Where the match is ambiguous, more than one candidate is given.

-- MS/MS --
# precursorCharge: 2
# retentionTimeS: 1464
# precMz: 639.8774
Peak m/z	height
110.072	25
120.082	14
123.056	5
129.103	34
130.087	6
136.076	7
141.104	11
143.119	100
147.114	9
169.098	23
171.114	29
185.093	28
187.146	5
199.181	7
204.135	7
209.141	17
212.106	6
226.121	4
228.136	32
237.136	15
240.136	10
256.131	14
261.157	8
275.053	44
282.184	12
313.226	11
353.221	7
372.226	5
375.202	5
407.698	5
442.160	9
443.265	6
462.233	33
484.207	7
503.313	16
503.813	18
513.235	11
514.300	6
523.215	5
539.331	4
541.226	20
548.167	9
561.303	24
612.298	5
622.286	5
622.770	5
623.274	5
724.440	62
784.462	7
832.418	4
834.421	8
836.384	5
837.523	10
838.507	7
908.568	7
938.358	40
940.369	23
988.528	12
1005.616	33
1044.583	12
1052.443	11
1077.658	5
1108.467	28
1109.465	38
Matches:
1. TTAPALPLAAGPAK (0.99)
Modifications: none | Elemental formula: C58H99N15O17 | Calculated mass: 1277.7343 Da | Precursor mass error: +4.6 ppm | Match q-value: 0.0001 | Observed mass: 1277.740 Da | Order not fixed by the main ion series: T1-A3, P7-L8, G11-A13
Marked peaks:
mz,ion
129.103,y1-H2O
130.087,y1-NH3
147.114,y1
185.093,b2-H2O
256.131,b3-H2O
372.226,y4
443.265,y5
503.313,y11 2+
503.813,y11 2+ iso1
514.300,y6
724.440,y8
837.523,y9
908.568,y10
1005.616,y11

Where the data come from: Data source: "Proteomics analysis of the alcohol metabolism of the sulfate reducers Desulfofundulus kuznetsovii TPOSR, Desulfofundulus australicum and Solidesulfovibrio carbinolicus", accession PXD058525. The sample: material: cells; genotype: wild type; treatment: electron donor: methanol; dose: 20 mM; medium: sulfate basal medium with cobalt and vitamin B12; time: mid-exponential phase. The proteins underwent trypsin digestion. Fragment spectra were generated by HCD and measured on Orbitrap Exploris 480.